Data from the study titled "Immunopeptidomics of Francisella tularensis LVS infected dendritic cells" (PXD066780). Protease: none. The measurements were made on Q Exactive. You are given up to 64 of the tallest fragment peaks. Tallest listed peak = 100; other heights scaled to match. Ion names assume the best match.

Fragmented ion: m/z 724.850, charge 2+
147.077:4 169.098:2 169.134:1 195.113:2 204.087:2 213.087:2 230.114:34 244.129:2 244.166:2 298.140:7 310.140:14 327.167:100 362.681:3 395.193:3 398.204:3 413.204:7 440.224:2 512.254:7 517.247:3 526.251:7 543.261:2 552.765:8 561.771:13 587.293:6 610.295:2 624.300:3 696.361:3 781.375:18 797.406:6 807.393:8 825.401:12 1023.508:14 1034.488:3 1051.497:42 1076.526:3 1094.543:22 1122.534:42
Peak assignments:
m/z 230.114: y(2) +PN
m/z 327.167: y(3) +P
m/z 398.204: y(4) +A
m/z 624.300: y(6) +PE
m/z 440.224: b(4)
m/z 587.293: b(5) +F
m/z 362.681: b(6)++ +H
m/z 825.401: b(7) +T
m/z 413.204: b(7)++
m/z 1051.497: b(9) +PE
m/z 526.251: b(9)++
m/z 1122.534: b(10) +A
m/z 561.771: b(10)++
m/z 610.295: b(11)++ +P
m/z 213.087: y(2)-NH3
m/z 310.140: y(3)-NH3
m/z 807.393: b(7)-H2O
m/z 517.247: b(9)-H2O++
m/z 552.765: b(10)-H2O++
m/z 797.406: a(7)
m/z 1023.508: a(9)
m/z 1094.543: a(10)
m/z 169.098: internal AP
m/z 195.113: internal PP
m/z 298.140: internal PEA
m/z 395.193: internal PEAP
Shortlist:
- (pyro)-QRATFHTPEAPPN, probability 99%
Modified residues: cyclisation to pyroglutamate on the N-terminus
Molecular formula: C64H93N19O20
Neutral mass: 1447.685 Da